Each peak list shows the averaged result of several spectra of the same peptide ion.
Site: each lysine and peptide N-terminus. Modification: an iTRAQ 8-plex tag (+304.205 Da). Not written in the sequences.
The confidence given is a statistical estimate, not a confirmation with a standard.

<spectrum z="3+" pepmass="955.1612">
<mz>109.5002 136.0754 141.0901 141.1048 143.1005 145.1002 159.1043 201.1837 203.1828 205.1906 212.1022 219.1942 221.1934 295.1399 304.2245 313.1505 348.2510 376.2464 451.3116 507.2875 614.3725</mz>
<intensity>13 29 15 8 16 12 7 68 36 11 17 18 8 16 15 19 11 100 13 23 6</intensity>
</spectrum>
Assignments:
451.3116  y1 +K
614.3725  y2 +Y
376.2464  b1 +A
507.2875  b2 +M
348.2510  a1
295.1399  int PNT-H2O
313.1505  int PNT
136.0754  Y immonium
Peptide: AMPNTLMFRPADGNETAGAYK, probability 0.60

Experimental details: Sampled organism(s): Arabidopsis thaliana. Ion dissociation was performed by HCD.